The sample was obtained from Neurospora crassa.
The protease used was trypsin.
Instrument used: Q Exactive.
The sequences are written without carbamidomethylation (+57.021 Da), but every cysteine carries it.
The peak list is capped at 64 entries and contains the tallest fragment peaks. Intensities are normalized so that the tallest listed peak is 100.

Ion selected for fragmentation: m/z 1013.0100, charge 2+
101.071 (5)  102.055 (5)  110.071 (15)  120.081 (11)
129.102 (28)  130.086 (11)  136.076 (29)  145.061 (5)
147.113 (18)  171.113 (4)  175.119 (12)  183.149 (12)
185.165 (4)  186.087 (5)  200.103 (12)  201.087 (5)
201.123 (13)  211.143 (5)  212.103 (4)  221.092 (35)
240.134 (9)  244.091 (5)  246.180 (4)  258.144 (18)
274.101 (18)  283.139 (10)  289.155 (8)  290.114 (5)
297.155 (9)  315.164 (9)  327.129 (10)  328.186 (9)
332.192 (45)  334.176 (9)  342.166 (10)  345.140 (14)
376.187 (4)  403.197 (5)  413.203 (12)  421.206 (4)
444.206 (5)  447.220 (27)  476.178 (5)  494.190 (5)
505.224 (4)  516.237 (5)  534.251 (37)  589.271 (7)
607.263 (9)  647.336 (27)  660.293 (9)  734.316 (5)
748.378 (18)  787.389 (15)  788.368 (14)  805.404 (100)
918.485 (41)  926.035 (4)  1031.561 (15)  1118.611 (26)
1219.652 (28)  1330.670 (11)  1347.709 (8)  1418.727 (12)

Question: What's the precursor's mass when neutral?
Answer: M = (m/z − 1.00728) × 2 = 2024.005 Da.

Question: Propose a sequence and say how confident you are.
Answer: YGLSGEAQTSLIGTLSDGQK (prob. 99%)

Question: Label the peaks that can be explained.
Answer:
101.071: imm. Q
102.055: imm. E
129.102: y1-H2O
130.086: y1-NH3
136.076: imm. Y
145.061: internal SG
147.113: y1
171.113: internal GL
186.087: internal GQ
200.103: internal AQ
201.087: internal EA
201.123: internal LS
221.092: b2
258.144: y2-NH3
274.101: internal SGE
315.164: y3-NH3
332.192: y3
334.176: b3
345.140: internal SGEA
403.197: b4-H2O
421.206: b4
447.220: y4
516.237: y5-H2O
534.251: y5
607.263: b6
647.336: y6
660.293: b7-H2O
748.378: y7
787.389: y8-H2O
805.404: y8
918.485: y9
1031.561: y10
1118.611: y11
1219.652: y12
1330.670: y13-NH3
1347.709: y13

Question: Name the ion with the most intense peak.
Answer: That's y8 at m/z 805.404, in other words the last 8 residues (GTLSDGQK), charge 1+.